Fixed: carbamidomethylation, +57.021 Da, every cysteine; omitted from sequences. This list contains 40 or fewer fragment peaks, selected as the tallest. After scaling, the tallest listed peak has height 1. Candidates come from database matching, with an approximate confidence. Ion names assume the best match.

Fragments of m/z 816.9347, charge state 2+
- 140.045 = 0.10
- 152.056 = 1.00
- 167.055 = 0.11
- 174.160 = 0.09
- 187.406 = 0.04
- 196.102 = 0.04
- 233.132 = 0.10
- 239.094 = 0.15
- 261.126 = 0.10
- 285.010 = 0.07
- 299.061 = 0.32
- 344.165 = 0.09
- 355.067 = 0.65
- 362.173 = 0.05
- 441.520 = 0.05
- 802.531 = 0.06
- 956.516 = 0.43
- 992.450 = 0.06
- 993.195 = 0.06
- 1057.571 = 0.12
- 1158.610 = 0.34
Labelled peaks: a2 at 233.132 | b2 at 261.126 | b3-H2O at 344.165 | b3 at 362.173 | y10 at 956.516 | y11 at 1057.571 | y12 at 1158.610
Matches:
#1 M(ox)LTITTPASAAEIAAR	fairly high, 90%
Elemental formula: C69H121N19O24S
Mass error: -0.3 ppm
Explained intensity: 30%
Bond coverage: 5 of 15
Taxon: Caenorhabditis elegans
Order not fixed by the main ion series: M1-L2, P7-R16

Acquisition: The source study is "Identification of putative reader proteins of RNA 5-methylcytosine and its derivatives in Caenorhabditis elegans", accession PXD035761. Biological source: Caenorhabditis elegans. The sample: material: whole worm lysate, RNA bait pulldown; time: gravid adult; medium: NGM plates with E. coli HB101. Digestion protease: trypsin. Which instrument? Q Exactive. The software merged each recognised isotope cluster into one peak at charge 1.